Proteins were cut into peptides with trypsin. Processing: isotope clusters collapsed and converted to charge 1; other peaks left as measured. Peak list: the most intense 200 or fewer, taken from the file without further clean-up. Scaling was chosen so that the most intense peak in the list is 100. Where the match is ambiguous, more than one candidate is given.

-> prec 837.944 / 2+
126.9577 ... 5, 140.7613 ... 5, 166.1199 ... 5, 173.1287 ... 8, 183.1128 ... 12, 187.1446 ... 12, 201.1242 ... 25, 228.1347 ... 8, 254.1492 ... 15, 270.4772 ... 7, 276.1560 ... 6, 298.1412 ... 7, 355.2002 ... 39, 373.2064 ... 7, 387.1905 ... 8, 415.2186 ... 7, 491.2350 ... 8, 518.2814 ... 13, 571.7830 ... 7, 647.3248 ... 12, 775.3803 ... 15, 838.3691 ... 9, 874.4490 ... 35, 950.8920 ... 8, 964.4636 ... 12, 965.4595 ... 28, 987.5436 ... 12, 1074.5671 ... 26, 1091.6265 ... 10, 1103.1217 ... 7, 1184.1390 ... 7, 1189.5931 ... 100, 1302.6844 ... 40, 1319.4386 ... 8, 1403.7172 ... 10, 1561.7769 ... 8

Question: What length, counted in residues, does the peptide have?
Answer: Its length is 15 residues.

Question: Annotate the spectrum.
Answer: y2 +EK = 276.1560, y4 +LE = 518.2814, y5 +E = 647.3248, y6 +Q = 775.3803, y7 +V = 874.4490, y8 +I = 987.5436, y9 +S = 1074.5671, y10 +N[Deamidated] = 1189.5931, y11 +I = 1302.6844, y12 +T = 1403.7172, y14 +SA = 1561.7769, b2 +LS = 201.1242, b4 +AT = 373.2064, y3-H2O = 387.1905, b2-H2O = 183.1128, b3-H2O = 254.1492, b4-H2O = 355.2002, a2 = 173.1287, VQ internal = 228.1347, N[Deamidated]SIV internal = 415.2186

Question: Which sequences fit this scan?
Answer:
  LSATIN[Deamidated]SIVQELEEK: 99%